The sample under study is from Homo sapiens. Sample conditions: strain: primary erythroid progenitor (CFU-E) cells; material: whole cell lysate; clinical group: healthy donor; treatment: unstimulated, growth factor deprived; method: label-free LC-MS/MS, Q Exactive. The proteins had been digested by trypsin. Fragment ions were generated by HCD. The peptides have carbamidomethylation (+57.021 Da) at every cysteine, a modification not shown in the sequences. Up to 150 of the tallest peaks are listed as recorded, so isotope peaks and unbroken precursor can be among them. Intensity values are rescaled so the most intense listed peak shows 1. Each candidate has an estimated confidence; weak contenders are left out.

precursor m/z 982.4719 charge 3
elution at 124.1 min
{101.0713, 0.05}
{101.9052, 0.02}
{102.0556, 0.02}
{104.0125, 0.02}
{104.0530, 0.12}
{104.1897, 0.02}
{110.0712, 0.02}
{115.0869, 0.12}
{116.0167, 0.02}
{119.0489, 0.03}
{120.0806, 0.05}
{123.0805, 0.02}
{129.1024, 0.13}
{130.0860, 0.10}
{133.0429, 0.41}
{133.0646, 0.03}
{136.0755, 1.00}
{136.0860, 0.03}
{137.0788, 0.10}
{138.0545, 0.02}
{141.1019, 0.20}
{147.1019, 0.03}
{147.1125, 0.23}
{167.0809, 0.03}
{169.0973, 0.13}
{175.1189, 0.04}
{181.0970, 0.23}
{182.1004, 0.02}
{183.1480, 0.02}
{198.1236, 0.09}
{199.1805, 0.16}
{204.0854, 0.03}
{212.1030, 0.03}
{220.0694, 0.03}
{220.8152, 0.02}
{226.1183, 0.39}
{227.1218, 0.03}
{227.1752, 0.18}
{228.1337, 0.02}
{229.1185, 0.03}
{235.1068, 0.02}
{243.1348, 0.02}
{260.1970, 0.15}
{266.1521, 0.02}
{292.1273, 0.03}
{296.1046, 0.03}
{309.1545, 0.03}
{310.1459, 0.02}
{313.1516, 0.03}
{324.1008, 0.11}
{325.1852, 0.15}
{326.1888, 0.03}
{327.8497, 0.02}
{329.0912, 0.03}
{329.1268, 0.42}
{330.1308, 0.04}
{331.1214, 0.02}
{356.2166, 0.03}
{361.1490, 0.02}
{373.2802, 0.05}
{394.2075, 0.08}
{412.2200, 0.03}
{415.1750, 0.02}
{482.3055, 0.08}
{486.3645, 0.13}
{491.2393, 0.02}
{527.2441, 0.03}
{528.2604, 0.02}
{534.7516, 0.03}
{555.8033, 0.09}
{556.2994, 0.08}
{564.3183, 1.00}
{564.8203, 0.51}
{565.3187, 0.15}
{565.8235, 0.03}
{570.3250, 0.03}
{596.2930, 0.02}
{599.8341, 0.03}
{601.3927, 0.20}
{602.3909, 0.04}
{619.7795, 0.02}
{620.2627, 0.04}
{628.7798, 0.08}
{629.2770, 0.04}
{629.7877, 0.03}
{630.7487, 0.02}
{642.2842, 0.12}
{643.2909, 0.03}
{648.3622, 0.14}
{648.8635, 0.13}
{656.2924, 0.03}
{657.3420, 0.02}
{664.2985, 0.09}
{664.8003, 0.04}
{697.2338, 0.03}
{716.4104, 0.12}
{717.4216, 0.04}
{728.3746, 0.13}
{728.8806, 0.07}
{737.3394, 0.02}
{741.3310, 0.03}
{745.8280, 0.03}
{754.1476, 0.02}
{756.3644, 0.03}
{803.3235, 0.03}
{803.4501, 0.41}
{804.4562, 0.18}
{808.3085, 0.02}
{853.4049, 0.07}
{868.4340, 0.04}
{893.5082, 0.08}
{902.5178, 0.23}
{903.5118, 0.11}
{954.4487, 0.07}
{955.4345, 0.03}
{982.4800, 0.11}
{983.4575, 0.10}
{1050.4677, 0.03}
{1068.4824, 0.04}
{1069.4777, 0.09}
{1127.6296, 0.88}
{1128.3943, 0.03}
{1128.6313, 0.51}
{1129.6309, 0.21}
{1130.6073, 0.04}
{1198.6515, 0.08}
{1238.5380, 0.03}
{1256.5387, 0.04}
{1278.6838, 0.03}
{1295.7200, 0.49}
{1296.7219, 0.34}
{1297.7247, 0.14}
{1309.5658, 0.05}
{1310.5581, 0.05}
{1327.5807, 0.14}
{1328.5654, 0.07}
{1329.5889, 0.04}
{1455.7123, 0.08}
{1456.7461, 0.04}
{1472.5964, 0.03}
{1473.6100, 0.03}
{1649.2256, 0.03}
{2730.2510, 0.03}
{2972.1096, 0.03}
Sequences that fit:
#1 LLEGDGGPNTGGMGAYCPAPQVSN[+0.9840]DLLLK - near certain, 99%
PTMs: deamidation on N24; Chemical formula: C126H201N33O44S2; Precursor mass error: -0.3 ppm; Matched intensity: 78%; Backbone bonds with an ion: 20 of 28; Taxon: Homo sapiens; Neutral mass: 2944.394 Da; Order taken from the database: G4-D5, G6-N9, M13-G14, P20-Q21
Fragment ions: imm Q (101.07); imm E (102.06); imm M (104.05); y_1-H2O (129.10); y_1-NH3 (130.09); imm C(cam) (133.04); imm Y (136.08); imm Y isotope (137.08); internal PA-CO (141.10); y_1 (147.11); internal PA (169.10); internal PQ-CO (198.12); a_2 (199.18); internal PN (212.10); internal PQ (226.12); internal PQ isotope (227.12); b_2 (227.18); internal QV (228.13); internal DL (229.12); internal AY (235.11); internal LE (243.13); y_2 (260.20); internal GAY (292.13); internal YC-CO (296.10); internal PNT (313.15); internal YC (324.10); internal PQV (325.19); internal PQV isotope (326.19); internal CPA (329.13); internal CPA isotope (330.13); b_3 (356.22); y_3 (373.28); internal PAPQ (394.21); internal PQVS (412.22); y_4 (486.36); internal PQVSN[+0.9840] (527.24); b_5 (528.26); y_10-NH3++ (555.80); y_10++ (564.32); y_10++ isotope (564.82); y_10++ 2nd isotope (565.32); y_10++ 3rd isotope (565.82); y_11++ (599.83); y_5 (601.39); y_5 isotope (602.39); y_12++ (648.36); y_12++ isotope (648.86); y_6 (716.41); y_13++ (728.37); y_13++ isotope (728.88); y_7 (803.45); y_7 isotope (804.46); b_9 (853.40); y_8 (902.52); b_10 (954.45); b_12 (1068.48); y_10 (1127.63); y_10 isotope (1128.63); y_10 2nd isotope (1129.63); y_11 (1198.65); b_14-H2O (1238.54); b_14 (1256.54); y_12-NH3 (1278.68); y_12 (1295.72); y_12 isotope (1296.72); y_12 2nd isotope (1297.72); b_15-H2O (1309.57); b_15-H2O isotope (1310.56); b_15 (1327.58)